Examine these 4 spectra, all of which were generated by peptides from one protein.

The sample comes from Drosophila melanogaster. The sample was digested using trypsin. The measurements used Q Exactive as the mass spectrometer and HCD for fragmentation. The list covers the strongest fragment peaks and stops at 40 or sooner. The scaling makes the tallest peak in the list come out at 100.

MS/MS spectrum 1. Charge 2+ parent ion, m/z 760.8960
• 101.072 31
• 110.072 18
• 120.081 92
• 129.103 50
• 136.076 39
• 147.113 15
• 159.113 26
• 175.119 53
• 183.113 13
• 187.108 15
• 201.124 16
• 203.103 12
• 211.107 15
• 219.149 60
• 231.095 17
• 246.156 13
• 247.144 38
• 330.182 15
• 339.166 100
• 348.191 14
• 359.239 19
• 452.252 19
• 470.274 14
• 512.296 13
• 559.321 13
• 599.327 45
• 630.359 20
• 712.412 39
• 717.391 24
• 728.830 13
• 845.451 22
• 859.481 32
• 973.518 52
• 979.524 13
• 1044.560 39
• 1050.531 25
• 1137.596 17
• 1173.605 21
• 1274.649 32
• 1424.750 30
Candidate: VFTEANFLSSHLR (99%)
Peak assignments: 110.072: imm. H, 120.081: imm. F, 175.119: y1, 183.113: internal LS-H2O, 201.124: internal LS, 219.149: a2, 247.144: b2, 330.182: b3-H2O, 348.191: b3, 512.296: y4, 599.327: y5, 712.412: y6, 859.481: y7, 973.518: y8, 1044.560: y9, 1173.605: y10, 1274.649: y11

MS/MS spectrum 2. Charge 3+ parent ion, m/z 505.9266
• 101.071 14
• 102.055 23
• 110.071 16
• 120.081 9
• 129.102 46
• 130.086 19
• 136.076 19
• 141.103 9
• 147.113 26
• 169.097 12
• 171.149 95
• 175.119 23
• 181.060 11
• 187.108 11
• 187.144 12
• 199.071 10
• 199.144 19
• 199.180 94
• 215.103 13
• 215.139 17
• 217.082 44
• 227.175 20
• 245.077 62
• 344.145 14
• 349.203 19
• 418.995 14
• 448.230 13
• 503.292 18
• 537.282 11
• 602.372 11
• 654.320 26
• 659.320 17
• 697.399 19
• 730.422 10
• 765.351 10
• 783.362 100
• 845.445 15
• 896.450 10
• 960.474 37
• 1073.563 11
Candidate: VVDEIDDQVNNKK (99%)
Peak assignments: 101.071: imm. Q, 102.055: imm. E, 129.102: y1-H2O, 130.086: y1-NH3, 147.113: y1, 171.149: a2, 199.144: b2, 344.145: internal VDE, 503.292: y4, 537.282: y9^2, 659.320: y11^2, 730.422: y6, 845.445: y7, 960.474: y8, 1073.563: y9

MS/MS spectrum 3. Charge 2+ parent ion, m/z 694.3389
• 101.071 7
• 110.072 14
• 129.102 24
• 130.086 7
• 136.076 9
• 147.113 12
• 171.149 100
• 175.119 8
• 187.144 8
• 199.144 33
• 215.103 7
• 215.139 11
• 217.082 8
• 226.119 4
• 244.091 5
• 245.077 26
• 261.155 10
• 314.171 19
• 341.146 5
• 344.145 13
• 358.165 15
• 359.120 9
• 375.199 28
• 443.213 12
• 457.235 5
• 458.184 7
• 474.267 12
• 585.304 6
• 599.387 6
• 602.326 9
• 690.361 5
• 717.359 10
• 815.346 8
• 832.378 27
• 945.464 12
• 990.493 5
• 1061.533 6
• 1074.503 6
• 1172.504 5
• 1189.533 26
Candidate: VVDEIDDQVNNK (99%)
Peak assignments: 101.071: imm. Q, 129.102: y1-H2O, 130.086: y1-NH3, 147.113: y1, 171.149: a2, 199.144: b2, 215.103: internal VD, 217.082: internal DE-CO, 244.091: internal DQ, 245.077: internal DE, 261.155: y2, 314.171: b3, 344.145: internal VDE, 359.120: internal DDQ, 375.199: y3, 443.213: b4, 474.267: y4, 585.304: y5-NH3, 602.326: y5, 717.359: y6, 815.346: y7-NH3, 832.378: y7, 945.464: y8, 1074.503: y9, 1172.504: y10-NH3, 1189.533: y10

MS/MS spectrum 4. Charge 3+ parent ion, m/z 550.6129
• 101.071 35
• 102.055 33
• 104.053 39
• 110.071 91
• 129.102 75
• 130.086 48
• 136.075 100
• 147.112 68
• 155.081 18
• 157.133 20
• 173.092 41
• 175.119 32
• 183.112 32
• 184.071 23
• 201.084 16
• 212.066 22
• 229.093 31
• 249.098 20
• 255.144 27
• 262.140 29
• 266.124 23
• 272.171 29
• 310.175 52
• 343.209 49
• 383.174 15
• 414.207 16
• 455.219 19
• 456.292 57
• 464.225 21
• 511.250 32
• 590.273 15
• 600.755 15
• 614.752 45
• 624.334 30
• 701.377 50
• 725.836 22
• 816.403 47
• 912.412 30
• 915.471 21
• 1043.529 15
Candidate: NNIQHQVDGGMIAPR (99%)
Peak assignments: 101.071: imm. Q, 104.053: imm. M, 110.071: imm. H, 175.119: y1, 212.066: b2-NH3, 229.093: b2, 255.144: y2-NH3, 272.171: y2, 343.209: y3, 456.292: y4, 590.273: b5-NH3, 701.377: y7, 816.403: y8, 915.471: y9, 1043.529: y10

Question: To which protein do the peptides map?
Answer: Zinc finger protein indra (indra, Q8IRH5).

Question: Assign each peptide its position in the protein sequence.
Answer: VVDEIDDQVNNK (346-357), VVDEIDDQVNNKK (346-358), NNIQHQVDGGMIAPR (563-577), VFTEANFLSSHLR (718-730).

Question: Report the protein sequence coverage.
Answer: 41/733 residues (6%).